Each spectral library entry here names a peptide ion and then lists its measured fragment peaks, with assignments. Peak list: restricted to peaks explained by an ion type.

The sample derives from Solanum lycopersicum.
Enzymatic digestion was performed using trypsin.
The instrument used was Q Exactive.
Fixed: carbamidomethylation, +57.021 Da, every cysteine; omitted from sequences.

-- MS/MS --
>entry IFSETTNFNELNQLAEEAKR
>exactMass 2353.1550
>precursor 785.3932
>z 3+
MZ  I  Annotation
120.081  100.0  immonium F
175.120  33.4  y1
185.128  5.2  int(LA)
189.086  5.6  int(SE-CO)
216.097  7.7  int(TN)
217.081  9.2  int(SE)
233.165  83.0  a2
235.108  7.3  int(FS)
261.159  42.5  b2
374.251  6.6  y3
401.166  6.1  int(AEEA)
503.294  6.3  y4
529.779  6.1  y9^2
632.338  16.0  y5
703.373  53.0  y6
816.455  33.9  y7
838.428  8.4  y14^2
838.928  10.0  y14^2 isotope
888.940  7.8  y15^2
930.954  8.1  y16-NH3^2
944.514  28.4  y8
1047.507  20.0  y18^2
1058.565  47.1  y9
1171.638  20.3  y10
1300.683  22.1  y11
1414.729  31.3  y12
1561.802  20.6  y13
Reliability: near certain